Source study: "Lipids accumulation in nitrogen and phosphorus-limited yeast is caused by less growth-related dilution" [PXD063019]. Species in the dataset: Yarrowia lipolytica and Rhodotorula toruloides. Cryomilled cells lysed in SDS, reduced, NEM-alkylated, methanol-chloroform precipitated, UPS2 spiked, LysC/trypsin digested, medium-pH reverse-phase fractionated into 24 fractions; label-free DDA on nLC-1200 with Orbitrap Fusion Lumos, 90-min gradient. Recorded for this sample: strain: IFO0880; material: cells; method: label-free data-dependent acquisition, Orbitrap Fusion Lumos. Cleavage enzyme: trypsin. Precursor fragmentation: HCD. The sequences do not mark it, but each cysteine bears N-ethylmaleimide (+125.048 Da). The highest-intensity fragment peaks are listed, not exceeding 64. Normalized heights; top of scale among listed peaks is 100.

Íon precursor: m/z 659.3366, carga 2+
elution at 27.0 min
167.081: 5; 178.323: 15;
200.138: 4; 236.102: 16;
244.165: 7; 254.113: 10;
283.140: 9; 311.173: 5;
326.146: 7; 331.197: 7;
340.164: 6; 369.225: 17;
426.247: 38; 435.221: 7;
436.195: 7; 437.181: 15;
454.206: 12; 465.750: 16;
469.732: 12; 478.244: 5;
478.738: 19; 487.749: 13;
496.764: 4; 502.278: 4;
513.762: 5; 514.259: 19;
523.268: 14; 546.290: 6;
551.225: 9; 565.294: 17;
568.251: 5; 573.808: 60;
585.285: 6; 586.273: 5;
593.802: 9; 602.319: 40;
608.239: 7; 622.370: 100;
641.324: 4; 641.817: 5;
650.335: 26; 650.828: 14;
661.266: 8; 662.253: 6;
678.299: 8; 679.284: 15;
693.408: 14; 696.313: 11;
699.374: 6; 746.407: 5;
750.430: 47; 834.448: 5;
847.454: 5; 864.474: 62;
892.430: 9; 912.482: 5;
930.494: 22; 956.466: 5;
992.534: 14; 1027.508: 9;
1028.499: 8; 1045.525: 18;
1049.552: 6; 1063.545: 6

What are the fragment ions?
y3 = 369.225, y4 = 426.247, y6 = 622.370, y7 = 693.408, y8 = 750.430, y9 = 864.474, y10 = 992.534, y10(2+) = 496.764, y11 = 1049.552, y12(2+) = 573.808, y13(2+) = 602.319, b5 = 326.146, b6 = 454.206, b7 = 568.251, b9 = 696.313, b11 = 892.430, y9-NH3 = 847.454, y12-NH3(2+) = 565.294, y13-NH3(2+) = 593.802, b6-H2O = 436.195, b6-NH3 = 437.181, b7-NH3 = 551.225, b8-NH3 = 608.239, b9-H2O = 678.299, b9-NH3 = 679.284, b13-H2O = 1028.499, prec-H2O(2+) = 650.335, prec-NH3(2+) = 650.828, int PGQ = 283.140, int GPGQ = 340.164

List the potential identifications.
* GGGPGQNGAPVGPPR - 99%

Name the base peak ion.
That's y6 at m/z 622.370, in other words the last 6 residues (PVGPPR), charge 1+.

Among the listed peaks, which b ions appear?
b5, b6, b7, b9 and b11.